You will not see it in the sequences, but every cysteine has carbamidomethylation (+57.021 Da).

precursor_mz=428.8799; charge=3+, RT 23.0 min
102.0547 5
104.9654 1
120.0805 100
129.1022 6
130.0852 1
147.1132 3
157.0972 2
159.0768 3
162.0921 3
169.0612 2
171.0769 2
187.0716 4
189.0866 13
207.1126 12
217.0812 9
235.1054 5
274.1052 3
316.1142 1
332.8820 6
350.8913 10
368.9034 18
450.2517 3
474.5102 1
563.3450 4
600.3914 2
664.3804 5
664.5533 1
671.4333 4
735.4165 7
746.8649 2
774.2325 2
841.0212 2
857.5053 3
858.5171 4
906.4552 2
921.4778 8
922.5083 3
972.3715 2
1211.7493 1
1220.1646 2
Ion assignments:
| m/z | ion |
|---|---|
| 147.1132 | y1 |
| 450.2517 | y3 |
| 664.3804 | y5 |
| 735.4165 | y6 |
| 921.4778 | y8 |
| 235.1054 | b2 |
| 129.1022 | y1-H2O |
| 130.0852 | y1-NH3 |
| 207.1126 | a2 |
| 159.0768 | int(EG-CO) |
| 169.0612 | int(EG-H2O) |
| 187.0716 | int(EG) |
| 189.0866 | int(SE-CO) |
| 217.0812 | int(SE) |
| 274.1052 | int(SEG) |
| 316.1142 | int(EGE) |
| 102.0547 | imm E |
| 120.0805 | imm F |
Candidate: FSEGEATLRM(ox)K [very strong, 99%]
Modifications: oxidation on M10 | Chemical formula: C54H89N15O19S | Error: -0.1 ppm | Backbone bonds with an ion: 6 of 10 | Protein: Glutamine--tRNA ligase (QARS1, P47897) | Residues: 395-405 | Order not fixed by the main ion series: F1-S2, G4-E5, T7-L8, R9-M10

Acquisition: This one is from Homo sapiens. Proteins were proteolysed with trypsin. For these spectra the fragmentation method was HCD.